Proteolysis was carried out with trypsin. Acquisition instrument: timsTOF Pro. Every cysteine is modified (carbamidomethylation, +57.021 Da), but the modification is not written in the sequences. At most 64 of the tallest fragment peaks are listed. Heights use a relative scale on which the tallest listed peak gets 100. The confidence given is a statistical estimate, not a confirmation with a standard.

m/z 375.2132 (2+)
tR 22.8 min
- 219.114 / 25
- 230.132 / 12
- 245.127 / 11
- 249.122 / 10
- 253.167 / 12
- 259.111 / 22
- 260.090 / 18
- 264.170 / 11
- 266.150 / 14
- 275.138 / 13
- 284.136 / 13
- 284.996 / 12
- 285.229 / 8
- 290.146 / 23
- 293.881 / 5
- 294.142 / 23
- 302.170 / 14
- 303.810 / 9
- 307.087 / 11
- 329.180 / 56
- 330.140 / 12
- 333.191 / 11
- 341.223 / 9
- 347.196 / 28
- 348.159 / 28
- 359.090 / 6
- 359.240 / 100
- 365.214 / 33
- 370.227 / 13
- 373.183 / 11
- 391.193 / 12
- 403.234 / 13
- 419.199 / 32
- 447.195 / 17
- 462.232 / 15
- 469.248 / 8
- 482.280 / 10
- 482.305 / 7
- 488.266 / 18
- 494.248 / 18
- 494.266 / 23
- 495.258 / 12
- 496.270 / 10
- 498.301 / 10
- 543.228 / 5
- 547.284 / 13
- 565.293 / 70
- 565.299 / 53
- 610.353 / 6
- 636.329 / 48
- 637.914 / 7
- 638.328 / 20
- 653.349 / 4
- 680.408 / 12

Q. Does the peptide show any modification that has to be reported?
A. No reportable modification.

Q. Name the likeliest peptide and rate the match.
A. LAAFEAK, 0.90

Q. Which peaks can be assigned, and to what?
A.
- y3, 347.196
- y4, 494.266
- y5, 565.299
- y6, 636.329
- b4, 403.234
- y3-H2O, 329.180
- y5-H2O, 547.284
- internal-AFE, 348.159

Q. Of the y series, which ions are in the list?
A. y3, y4, y5 and y6.

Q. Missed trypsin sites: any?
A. None.

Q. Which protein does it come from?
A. ATP synthase protein I (CCNA_00374, A0A0H3C5Q8), residues 19 to 25.